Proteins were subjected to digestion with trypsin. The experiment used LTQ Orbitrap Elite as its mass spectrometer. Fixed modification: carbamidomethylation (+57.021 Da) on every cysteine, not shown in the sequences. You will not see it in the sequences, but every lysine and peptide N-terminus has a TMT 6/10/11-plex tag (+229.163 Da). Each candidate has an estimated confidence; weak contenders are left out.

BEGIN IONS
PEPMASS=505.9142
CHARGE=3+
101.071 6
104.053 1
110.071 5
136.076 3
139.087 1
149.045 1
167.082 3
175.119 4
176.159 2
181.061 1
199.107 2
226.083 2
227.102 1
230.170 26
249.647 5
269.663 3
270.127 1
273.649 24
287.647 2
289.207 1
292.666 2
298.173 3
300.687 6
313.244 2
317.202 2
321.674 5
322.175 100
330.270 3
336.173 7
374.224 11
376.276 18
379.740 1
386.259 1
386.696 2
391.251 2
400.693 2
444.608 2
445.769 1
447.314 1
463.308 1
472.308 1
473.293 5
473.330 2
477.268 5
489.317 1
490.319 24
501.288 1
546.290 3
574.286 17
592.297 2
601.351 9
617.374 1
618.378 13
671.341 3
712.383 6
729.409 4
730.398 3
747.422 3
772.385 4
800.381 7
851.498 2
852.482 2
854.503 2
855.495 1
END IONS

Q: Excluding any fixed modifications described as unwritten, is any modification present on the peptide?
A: Yes, specifically phosphorylation on S4.

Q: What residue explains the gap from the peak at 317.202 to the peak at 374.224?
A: The residue mass of glycine (G) is 57.021, which matches the gap of 57.022.

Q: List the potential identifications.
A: {"SGMS(+79.97)PEQNK": "firm, 99%"}

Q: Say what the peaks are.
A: 101.071 -> imm Q, 104.053 -> imm M, 230.170 -> whole tag, 289.207 -> a1, 317.202 -> b1, 374.224 -> b2, 376.276 -> y1, 472.308 -> y2-H2O, 473.293 -> y2-NH3, 477.268 -> a3, 490.319 -> y2, 574.286 -> b4-H3PO4, 601.351 -> y3-NH3, 618.378 -> y3, 671.341 -> b5-H3PO4, 729.409 -> y4-H2O, 730.398 -> y4-NH3, 747.422 -> y4, 800.381 -> b6-H3PO4